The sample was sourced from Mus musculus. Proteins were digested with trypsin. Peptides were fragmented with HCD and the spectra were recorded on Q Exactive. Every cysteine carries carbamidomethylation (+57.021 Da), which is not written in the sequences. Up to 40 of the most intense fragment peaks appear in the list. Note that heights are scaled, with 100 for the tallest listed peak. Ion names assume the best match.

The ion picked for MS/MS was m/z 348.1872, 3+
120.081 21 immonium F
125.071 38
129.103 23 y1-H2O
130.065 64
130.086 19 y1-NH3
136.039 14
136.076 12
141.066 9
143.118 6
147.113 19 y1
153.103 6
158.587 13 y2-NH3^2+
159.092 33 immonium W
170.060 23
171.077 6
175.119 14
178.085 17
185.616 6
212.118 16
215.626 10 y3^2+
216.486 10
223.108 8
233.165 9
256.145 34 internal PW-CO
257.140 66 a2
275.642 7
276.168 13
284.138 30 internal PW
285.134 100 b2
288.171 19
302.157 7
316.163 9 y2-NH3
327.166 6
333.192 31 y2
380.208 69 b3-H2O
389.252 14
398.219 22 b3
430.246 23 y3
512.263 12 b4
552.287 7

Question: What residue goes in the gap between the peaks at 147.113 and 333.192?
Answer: Observed 186.079, residue mass 186.079, matched to tryptophan (W).

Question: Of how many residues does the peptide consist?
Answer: Number of residues: 8.

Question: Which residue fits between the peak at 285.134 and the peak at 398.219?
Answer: The two peaks differ by 113.085; this matches leucine or isoleucine (L/I), residue mass 113.084.

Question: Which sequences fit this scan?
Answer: HFLNTPWK (0.99)

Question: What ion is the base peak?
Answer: m/z 285.134: b2, the first 2 residues (HF), charge 1+.

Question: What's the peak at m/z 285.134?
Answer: The signal at m/z 285.134 corresponds to b2, namely the first 2 residues (HF), charge 1+.